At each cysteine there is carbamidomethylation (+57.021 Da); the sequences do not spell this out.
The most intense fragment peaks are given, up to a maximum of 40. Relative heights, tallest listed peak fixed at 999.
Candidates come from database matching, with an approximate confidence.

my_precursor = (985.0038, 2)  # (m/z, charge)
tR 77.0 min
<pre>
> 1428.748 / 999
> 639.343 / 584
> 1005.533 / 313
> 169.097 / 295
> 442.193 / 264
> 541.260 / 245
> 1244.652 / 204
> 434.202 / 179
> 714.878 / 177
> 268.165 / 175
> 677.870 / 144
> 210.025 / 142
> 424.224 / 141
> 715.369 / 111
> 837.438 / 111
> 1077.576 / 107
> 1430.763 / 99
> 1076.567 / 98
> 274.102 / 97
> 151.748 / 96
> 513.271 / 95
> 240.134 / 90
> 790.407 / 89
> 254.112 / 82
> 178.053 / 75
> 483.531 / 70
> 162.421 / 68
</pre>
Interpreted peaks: y7 639.34, y9 837.44, y11 1005.53, y12 1076.57, y14 1244.65, y16 1428.75, y16++ 714.88, b3 274.10, b5 442.19, b6 541.26, int AP 169.10, int APA 240.13, int PAV 268.17, y12 isotope 1077.58
Hits:
* SDAPAVPSPAAPAPTPPPSGGK [90%]
Elemental formula: C87H137N23O29 | Precursor error: -1.1 ppm | Intensity explained: 73% | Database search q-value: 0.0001 | Organism: Trypanosoma cruzi | Measured neutral mass: 1967.993 Da

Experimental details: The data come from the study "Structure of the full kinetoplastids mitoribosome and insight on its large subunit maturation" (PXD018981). Species in the dataset: Leishmania tarentolae and Trypanosoma cruzi cruzi. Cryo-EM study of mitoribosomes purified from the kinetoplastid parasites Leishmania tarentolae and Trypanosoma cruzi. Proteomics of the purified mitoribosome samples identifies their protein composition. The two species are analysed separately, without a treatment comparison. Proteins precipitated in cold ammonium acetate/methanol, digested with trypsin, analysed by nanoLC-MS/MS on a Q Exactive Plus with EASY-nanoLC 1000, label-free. Proteolysis was carried out with trypsin.